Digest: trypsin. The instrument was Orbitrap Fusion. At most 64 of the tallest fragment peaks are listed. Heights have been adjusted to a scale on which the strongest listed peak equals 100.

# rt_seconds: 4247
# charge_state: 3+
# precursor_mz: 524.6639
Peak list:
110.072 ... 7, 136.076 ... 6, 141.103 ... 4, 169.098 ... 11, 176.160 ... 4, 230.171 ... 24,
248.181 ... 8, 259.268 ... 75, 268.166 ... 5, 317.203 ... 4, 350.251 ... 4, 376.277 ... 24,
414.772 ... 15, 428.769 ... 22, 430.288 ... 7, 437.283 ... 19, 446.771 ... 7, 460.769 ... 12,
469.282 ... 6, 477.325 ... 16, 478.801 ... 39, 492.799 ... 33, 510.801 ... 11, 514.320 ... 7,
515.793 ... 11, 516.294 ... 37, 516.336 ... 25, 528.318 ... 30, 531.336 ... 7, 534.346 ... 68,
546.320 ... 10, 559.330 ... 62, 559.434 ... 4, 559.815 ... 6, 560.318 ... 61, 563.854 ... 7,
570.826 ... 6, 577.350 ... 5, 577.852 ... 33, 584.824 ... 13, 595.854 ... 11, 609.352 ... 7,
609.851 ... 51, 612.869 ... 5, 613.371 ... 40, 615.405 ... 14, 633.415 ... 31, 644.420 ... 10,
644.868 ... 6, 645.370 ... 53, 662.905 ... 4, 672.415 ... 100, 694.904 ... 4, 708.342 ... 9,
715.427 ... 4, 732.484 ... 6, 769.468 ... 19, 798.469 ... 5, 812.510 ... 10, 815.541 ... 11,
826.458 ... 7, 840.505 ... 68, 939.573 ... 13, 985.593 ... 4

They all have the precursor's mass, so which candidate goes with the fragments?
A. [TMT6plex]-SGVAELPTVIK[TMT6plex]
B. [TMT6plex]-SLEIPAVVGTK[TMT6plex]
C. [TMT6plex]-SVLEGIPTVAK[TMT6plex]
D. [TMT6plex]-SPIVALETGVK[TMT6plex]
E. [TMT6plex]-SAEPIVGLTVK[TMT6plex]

B fits best. How many b and y ions does each candidate match? 2 for A, 12 for B, 3 for C, 4 for D and 2 for E.

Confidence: very high
Assignments: whole tag = 230.171 | internal PAV = 268.166 | b(1) = 317.203 | y(1) = 376.277 | b(2) = 430.288 | y(2) = 477.325 | y(3)-H2O = 516.336 | a(3) = 531.336 | y(3) = 534.346 | b(3) = 559.330 | y(4)-H2O = 615.405 | y(4) = 633.415 | a(4) = 644.420 | b(4) = 672.415 | y(5) = 732.484 | b(5) = 769.468 | a(6) = 812.510 | b(6) = 840.505 | b(7) = 939.573